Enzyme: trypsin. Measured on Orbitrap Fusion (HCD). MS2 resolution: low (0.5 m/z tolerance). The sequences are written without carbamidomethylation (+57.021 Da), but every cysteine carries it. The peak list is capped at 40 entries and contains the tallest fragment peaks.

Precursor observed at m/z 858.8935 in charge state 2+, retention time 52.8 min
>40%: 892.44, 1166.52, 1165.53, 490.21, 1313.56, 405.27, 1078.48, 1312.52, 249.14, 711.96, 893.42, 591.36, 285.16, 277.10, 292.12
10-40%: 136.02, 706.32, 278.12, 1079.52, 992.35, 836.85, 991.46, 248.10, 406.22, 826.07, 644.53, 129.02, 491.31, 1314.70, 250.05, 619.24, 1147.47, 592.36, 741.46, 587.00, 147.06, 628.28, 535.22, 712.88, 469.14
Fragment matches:
m/z 129.02: y1-H2O
m/z 136.02: imm Y
m/z 147.06: y1
m/z 249.14: a2
m/z 277.10: b2
m/z 405.27: b3
m/z 406.22: b3 isotope
m/z 490.21: y4
m/z 491.31: y4 isotope
m/z 535.22: b4-NH3
m/z 591.36: y5
m/z 592.36: y5 isotope
m/z 706.32: y6
m/z 892.44: y8
m/z 893.42: y8 isotope
m/z 991.46: y9
m/z 1078.48: y10
m/z 1079.52: y10 isotope
m/z 1147.47: y11-H2O
m/z 1165.53: y11
m/z 1312.52: y12
Top hit: IYQFSSVGEDTPDMK [almost certain, 99%]
Modifications: none; Calculated mass: 1715.7713 Da; Matched intensity: 61%; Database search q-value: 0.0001; Residues the ladder does not order: I1-Y2, G8-E9, P12-M14